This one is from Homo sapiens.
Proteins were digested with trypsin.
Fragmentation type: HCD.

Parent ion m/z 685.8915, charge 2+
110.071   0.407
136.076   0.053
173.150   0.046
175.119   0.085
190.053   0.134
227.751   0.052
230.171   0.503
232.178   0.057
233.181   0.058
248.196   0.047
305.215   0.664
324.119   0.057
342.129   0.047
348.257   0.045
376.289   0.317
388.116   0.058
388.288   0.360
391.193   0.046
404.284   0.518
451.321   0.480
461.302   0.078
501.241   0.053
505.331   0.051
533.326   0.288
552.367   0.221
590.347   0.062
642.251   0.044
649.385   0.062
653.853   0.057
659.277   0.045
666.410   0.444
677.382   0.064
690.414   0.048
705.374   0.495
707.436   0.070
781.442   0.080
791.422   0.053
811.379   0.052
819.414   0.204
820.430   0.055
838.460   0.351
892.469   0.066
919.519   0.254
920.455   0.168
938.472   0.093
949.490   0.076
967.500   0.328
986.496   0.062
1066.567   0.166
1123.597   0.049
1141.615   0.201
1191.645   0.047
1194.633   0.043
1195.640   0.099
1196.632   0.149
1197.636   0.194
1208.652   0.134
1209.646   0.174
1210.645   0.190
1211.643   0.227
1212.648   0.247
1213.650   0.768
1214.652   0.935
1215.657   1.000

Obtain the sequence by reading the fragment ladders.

For the precursor at m/z 685.8915 in charge state 2+, the neutral mass is 1369.768 Da.

y series | from C-terminus | start H2O + H+ (19.018):
y1 451.321: +432.303 = K(+304.21)
y2 552.367: +101.046 = T
y3 666.410: +114.043 = N
y4 781.442: +115.032 = D
y5 838.460: +57.018 = G
y6 967.500: +129.040 = E
MH+ exceeds the last y ion by 403.28, corresponding to V with the terminal +304.21

b series read N-terminus first; origin at a proton (1.007):
b1 404.284: +403.277 = V with the terminal +304.21
b2 533.326: +129.042 = E
b3 590.347: +57.021 = G
b4 705.374: +115.027 = D
b5 819.414: +114.040 = N
(MH+ - H2O) less the final b ion: 533.35 = possibly K(+304.21) + T (order not shown)

Peptide: [+304.2071]-VEGDNTK[+304.2071] | calculated mass: 1369.770 Da.

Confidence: 0.99
Annotation:
305.22 whole tag
376.29 a(1)
404.28 b(1)
451.32 y(1)
505.33 a(2)
533.33 b(2)
552.37 y(2)
590.35 b(3)
649.39 y(3)-NH3
666.41 y(3)
677.38 precursor-NH3^2
705.37 b(4)
781.44 y(4)
791.42 a(5)
819.41 b(5)
838.46 y(5)
949.49 y(6)-H2O
967.50 y(6)